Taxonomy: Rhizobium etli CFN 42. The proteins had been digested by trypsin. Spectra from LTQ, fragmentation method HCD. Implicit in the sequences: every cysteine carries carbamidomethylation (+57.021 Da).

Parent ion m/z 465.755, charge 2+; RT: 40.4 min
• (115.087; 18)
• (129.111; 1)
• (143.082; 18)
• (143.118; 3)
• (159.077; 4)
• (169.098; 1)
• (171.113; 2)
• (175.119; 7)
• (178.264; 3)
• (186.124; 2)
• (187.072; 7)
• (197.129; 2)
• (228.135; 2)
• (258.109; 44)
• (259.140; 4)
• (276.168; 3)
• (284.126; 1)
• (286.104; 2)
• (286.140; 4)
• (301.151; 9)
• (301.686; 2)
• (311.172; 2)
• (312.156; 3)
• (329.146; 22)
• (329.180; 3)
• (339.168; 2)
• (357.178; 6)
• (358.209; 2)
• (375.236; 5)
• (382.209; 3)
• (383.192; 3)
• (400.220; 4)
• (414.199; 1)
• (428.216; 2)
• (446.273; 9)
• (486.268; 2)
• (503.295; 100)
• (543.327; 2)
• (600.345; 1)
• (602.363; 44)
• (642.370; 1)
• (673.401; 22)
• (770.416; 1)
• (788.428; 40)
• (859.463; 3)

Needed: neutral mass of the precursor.
Applying (m/z − 1.00728) × 2 yields 929.495 Da.

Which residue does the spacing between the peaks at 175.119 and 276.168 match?
The step is 101.049; threonine (T) has residue mass 101.048 and matches it.

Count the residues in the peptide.
A total of 10 residues.

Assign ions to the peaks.
175.119 is y1 +R, 276.168 is y2 +T, 375.236 is y3 +V, 446.273 is y4 +A, 503.295 is y5 +G, 602.363 is y6 +V, 301.686 is y6++, 673.401 is y7 +A, 788.428 is y8 +D, 859.463 is y9 +A, 143.082 is b2 +AA, 258.109 is b3 +D, 329.146 is b4 +A, 428.216 is b5 +V, 259.140 is y2-NH3, 358.209 is y3-NH3, 486.268 is y5-NH3, 770.416 is y8-H2O, 115.087 is a2, 301.151 is a4, 400.220 is a5, 143.118 is internal-AV-CO, 159.077 is internal-AD-CO, 171.113 is internal-AV, 187.072 is internal-AD, 228.135 is internal-AVG, 286.140 is internal-DAV, 329.180 is internal-GAVT, 357.178 is internal-ADAV

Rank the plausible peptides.
AADAVGAVTR (0.99)

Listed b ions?
b2, b3, b4 and b5.

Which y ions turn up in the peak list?
y1, y2, y3, y4, y5, y6, y7, y8 and y9.

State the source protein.
Zn-dependent protease protein (tldD, Q2KBM5), residues 86 to 95.